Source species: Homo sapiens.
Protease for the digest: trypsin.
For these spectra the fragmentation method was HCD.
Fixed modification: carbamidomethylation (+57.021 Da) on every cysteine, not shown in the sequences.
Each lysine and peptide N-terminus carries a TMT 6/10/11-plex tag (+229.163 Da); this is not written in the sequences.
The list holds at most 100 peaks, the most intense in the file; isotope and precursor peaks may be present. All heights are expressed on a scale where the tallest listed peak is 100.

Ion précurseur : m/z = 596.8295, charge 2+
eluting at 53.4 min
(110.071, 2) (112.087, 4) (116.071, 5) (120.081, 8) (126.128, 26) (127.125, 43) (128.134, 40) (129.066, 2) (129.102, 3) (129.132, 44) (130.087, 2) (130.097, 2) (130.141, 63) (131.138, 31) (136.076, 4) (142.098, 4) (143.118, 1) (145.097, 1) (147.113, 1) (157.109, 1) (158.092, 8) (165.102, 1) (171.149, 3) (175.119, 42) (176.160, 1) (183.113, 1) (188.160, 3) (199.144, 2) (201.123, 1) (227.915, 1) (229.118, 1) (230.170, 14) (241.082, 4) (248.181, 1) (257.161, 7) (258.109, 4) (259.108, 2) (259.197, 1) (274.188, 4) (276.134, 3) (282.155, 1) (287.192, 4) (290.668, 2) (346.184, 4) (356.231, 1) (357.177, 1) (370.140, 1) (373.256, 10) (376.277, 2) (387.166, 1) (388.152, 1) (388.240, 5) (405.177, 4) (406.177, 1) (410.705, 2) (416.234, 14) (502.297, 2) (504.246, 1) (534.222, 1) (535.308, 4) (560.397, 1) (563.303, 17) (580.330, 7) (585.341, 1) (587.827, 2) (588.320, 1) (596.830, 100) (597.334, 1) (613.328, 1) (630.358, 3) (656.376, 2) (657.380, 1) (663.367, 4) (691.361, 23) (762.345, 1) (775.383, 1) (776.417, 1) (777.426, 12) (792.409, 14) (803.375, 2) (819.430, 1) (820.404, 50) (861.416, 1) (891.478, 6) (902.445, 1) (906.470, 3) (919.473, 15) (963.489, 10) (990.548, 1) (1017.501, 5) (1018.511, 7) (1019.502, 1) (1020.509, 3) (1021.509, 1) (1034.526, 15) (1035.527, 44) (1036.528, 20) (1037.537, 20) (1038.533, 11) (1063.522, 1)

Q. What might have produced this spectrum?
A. {"GEFQEVVR": 0.99}

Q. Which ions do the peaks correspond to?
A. 596.830 is prec^2+; 130.141 is tag reporter; 820.404 is b5; 129.132 is tag reporter; 127.125 is tag reporter; 175.119 is y1; 128.134 is tag reporter; 131.138 is tag reporter; 126.128 is tag reporter; 691.361 is b4; 563.303 is b3; 919.473 is b6; 416.234 is b2; 792.409 is a5; 230.170 is whole tag; 777.426 is y6; 373.256 is y3; 120.081 is imm. F; 158.092 is y1-NH3; 257.161 is y2-NH3; 891.478 is a6; 388.240 is a2; 663.367 is a4; 258.109 is int(QE); 405.177 is int(EFQ); 274.188 is y2; 287.192 is b1; 535.308 is a3; 112.087 is imm. R-NH3; 276.134 is int(FQ); 171.149 is int(VV-CO); 630.358 is y5; 906.470 is y7; 803.375 is b5-NH3; 502.297 is y4; 199.144 is int(VV); 587.827 is prec-H2O^2+; 613.328 is y5-NH3; 597.334 is prec^2+ isotope; 356.231 is y3-NH3; 259.197 is a1; 357.177 is int(QEV); 534.222 is int(EFQE); 201.123 is int(EV-CO); 504.246 is int(FQEV); 229.118 is int(EV); 902.445 is b6-NH3; 387.166 is int(EFQ-H2O); 157.109 is y1-H2O; 406.177 is int(EFQ) isotope; 588.320 is prec-NH3^2+

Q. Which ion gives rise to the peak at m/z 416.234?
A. The peak at m/z 416.234 belongs to b2, i.e. the first 2 residues (GE), charge 1+.

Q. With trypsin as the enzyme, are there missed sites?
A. No, none.

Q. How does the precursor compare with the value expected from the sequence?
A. Calculation gives m/z 596.8298, hence an error of -0.5 ppm.